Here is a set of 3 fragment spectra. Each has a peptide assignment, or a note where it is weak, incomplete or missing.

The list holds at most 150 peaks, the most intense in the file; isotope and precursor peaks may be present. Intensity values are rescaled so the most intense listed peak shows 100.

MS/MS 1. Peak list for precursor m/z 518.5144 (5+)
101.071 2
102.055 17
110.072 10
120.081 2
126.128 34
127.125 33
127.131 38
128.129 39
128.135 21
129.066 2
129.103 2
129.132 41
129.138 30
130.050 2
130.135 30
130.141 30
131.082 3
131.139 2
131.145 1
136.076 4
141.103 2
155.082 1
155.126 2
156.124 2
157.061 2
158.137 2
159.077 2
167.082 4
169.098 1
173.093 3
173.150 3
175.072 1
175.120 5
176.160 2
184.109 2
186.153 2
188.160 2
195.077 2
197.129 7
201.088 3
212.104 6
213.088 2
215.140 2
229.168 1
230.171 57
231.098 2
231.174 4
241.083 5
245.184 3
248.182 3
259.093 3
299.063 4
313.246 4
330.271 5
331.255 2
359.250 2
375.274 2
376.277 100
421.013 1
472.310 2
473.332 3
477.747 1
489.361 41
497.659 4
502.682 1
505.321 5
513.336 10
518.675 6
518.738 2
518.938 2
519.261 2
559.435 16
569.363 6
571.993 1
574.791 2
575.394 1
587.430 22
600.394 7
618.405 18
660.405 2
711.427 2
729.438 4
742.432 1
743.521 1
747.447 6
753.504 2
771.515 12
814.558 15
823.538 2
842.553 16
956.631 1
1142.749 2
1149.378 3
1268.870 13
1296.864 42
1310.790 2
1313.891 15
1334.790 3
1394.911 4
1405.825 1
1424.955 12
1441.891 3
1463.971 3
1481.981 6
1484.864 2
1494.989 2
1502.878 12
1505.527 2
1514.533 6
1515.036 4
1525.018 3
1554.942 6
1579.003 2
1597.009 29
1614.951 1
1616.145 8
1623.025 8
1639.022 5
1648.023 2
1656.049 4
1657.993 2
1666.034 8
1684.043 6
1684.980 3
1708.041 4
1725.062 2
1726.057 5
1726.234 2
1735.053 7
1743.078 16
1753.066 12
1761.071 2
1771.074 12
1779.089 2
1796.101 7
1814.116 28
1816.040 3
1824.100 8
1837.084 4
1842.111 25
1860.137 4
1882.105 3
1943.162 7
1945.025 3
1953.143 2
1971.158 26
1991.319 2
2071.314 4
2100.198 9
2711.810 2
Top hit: [TMT6plex]-KPSAPK[TMT6plex]K[TMT6plex]GDSSAEELK[TMT6plex]
Certainty: 60%
Close rivals: K[TMT6plex]PSAPK[TMT6plex]K[TMT6plex]GDSSAEELK[TMT6plex] - 35%
Too few site-determining ions to place the modification firmly.
Peak labels, assuming the first:
| m/z | ion |
|---|---|
| 102.055 | imm(E) |
| 126.128 | reporter ion |
| 127.125 | reporter ion |
| 127.131 | reporter ion |
| 128.129 | reporter ion |
| 128.135 | reporter ion |
| 129.132 | reporter ion |
| 129.138 | reporter ion |
| 130.135 | reporter ion |
| 130.141 | reporter ion |
| 131.139 | reporter ion |
| 131.145 | reporter ion |
| 230.171 | intact tag |
| 231.174 | intact tag M+1 |
| 245.184 | y2²⁺ |
| 330.271 | a1 |
| 359.250 | y1-NH3 |
| 376.277 | y1 |
| 489.361 | y2 |
| 600.394 | y3-H2O |
| 618.405 | y3 |
| 729.438 | y4-H2O |
| 747.447 | y4 |
| 1424.955 | b7 |
| 1463.971 | b8-H2O |
| 1481.981 | b8 |
| 1579.003 | b9-H2O |
| 1597.009 | b9 |
| 1656.049 | a10 |
| 1666.034 | b10-H2O |
| 1684.043 | b10 |
| 1743.078 | a11 |
| 1753.066 | b11-H2O |
| 1771.074 | b11 |
| 1814.116 | a12 |
| 1824.100 | b12-H2O |
| 1842.111 | b12 |
| 1943.162 | a13 |
| 1953.143 | b13-H2O |
| 1971.158 | b13 |
| 2100.198 | b14 |

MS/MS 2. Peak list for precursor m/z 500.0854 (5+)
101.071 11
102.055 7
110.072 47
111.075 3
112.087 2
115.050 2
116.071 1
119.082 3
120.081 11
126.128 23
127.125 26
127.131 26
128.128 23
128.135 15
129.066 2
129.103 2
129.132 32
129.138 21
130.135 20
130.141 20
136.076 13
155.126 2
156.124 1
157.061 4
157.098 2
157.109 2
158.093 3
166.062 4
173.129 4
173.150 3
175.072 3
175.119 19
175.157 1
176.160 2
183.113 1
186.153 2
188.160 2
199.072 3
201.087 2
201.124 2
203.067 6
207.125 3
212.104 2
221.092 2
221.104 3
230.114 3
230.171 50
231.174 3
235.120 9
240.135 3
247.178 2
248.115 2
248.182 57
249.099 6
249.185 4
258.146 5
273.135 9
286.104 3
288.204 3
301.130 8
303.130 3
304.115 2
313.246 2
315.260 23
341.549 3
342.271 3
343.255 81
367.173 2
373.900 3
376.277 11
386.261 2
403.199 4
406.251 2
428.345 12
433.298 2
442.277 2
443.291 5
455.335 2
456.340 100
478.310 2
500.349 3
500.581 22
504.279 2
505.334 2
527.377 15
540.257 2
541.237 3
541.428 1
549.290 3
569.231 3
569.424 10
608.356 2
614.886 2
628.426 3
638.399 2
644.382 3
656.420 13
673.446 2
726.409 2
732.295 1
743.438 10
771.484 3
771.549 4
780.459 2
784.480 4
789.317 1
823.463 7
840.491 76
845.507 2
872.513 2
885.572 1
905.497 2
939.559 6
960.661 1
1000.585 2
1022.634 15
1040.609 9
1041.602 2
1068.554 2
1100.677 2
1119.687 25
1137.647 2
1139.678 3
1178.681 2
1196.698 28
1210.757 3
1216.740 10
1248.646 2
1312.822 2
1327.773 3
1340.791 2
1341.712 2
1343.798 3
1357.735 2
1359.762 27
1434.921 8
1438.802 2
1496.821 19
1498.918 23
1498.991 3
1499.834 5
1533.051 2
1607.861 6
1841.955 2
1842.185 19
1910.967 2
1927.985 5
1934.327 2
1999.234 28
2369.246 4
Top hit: [TMT6plex]-LLISDTQHYGVTVPHTTRAR at M+2
Certainty: 65%
Close rivals: another sequence or form - 35%
Peak labels:
| m/z | ion |
|---|---|
| 101.071 | imm(Q) |
| 110.072 | imm(H) |
| 111.075 | imm(H) M+1 |
| 112.087 | imm(R-NH3) |
| 126.128 | reporter ion |
| 127.125 | reporter ion |
| 127.131 | reporter ion |
| 128.128 | reporter ion |
| 128.135 | reporter ion |
| 129.132 | reporter ion |
| 129.138 | reporter ion |
| 130.135 | reporter ion |
| 130.141 | reporter ion |
| 136.076 | imm(Y) |
| 157.109 | y1-H2O |
| 158.093 | y1-NH3 |
| 175.119 | y1 |
| 230.171 | intact tag |
| 231.174 | intact tag M+1 |
| 240.135 | internal-GVT-H2O |
| 258.146 | internal-GVT |
| 286.104 | internal-SDT-H2O |
| 304.115 | internal-SDT |
| 315.260 | a1 |
| 343.255 | b1 |
| 367.173 | internal-TQH |
| 428.345 | a2 |
| 456.340 | b2 |
| 541.428 | a3 |
| 569.424 | b3 |
| 771.484 | b5 |
| 1000.585 | b7 |
| 1137.647 | b8 |
| 1357.735 | b10 |
| 1438.802 | b11-H2O |

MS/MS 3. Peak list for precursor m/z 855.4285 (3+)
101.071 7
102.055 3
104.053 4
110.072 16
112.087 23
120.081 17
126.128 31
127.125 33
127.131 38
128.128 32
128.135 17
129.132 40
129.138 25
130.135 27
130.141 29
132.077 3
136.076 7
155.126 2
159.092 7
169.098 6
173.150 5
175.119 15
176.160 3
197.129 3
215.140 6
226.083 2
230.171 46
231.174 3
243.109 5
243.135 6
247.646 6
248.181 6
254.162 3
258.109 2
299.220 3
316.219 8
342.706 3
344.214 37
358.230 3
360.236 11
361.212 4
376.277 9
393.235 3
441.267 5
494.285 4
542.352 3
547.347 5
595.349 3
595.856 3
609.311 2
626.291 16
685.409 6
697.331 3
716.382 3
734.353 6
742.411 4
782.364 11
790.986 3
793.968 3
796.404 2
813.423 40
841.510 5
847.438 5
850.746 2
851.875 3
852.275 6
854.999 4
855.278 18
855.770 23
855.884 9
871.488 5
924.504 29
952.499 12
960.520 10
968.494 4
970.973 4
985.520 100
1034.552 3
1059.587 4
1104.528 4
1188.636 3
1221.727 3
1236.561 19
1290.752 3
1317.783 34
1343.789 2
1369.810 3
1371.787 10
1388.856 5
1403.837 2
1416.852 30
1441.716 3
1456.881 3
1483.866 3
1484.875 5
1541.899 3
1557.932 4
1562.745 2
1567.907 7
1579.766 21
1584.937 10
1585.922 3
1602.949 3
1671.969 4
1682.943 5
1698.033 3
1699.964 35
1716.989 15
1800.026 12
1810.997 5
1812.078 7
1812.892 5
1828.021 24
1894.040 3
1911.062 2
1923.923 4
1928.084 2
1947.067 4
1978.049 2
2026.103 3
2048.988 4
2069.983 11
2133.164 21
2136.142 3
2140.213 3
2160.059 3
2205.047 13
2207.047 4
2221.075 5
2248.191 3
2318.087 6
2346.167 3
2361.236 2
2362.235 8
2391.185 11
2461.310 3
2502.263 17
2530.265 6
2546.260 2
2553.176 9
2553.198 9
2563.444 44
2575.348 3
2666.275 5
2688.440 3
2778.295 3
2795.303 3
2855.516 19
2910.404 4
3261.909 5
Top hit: unidentified

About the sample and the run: Source species: Homo sapiens. enzyme=trypsin. Acquired on Q Exactive HF-X. Fragment m/z values are singly charged equivalents where a charge could be assigned, and as recorded otherwise.